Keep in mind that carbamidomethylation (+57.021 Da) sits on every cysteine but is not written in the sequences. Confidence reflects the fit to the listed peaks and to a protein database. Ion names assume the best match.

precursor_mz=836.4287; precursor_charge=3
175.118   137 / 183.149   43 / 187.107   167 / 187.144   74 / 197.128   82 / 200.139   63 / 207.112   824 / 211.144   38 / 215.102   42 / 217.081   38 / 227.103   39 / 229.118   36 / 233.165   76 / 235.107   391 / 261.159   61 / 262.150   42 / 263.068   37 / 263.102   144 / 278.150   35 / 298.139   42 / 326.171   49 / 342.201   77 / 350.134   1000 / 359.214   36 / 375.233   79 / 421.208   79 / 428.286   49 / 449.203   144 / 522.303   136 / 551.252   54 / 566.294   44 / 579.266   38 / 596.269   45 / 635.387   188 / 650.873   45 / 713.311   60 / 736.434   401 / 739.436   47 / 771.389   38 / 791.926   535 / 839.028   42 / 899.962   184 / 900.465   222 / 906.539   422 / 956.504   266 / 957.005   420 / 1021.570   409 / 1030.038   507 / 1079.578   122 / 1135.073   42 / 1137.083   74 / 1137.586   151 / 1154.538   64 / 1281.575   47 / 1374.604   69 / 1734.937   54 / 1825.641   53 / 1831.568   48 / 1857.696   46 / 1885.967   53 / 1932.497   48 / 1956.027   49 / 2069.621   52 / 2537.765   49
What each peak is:
| m/z | ion |
|---|---|
| 175.118 | y1 +R |
| 262.150 | y2 +S |
| 375.233 | y3 +L |
| 522.303 | y4 +F |
| 635.387 | y5 +L |
| 736.434 | y6 +T |
| 906.539 | y8 +GI |
| 1021.570 | y9 +D |
| 791.926 | y14++ |
| 899.962 | y16++ +TD |
| 956.504 | y17++ +I |
| 1030.038 | y18++ +F |
| 1079.578 | y19++ +V |
| 1137.083 | y20++ +D |
| 235.107 | b2 +SF |
| 350.134 | b3 +D |
| 449.203 | b4 +V |
| 596.269 | b5 +F |
| 207.112 | a2 |
| 421.208 | a4 |
| 187.107 | DV-CO internal |
| 197.128 | PV internal |
| 215.102 | DV internal |
| 217.081 | TD internal |
| 229.118 | ID internal |
| 233.165 | FI-CO internal |
| 261.159 | FI internal |
| 263.102 | FD internal |
| 900.465 | y16++ iso1 |
| 957.005 | y17++ iso1 |
| 1137.586 | y20++ iso1 |
Possible peptides:
1) SFDVFITDPVETIDGITLFLSR + a sodium ion in place of a proton (+21.982 Da) (site open), 90%
Species: Coprothermobacter proteolyticus
Neutral mass: 2506.264 Da

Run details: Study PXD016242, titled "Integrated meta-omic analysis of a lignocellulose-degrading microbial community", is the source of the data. The sample: organism: SEM1b microbial consortium (Ruminiclostridium thermocellum, Coprothermobacter proteolyticus, Methanothermobacter thermautotrophicus and others); material: cells from culture; medium: spruce cellulose medium; time: 13 h. Protein cleavage by trypsin. Recorded with HCD fragmentation (instrument: Q Exactive).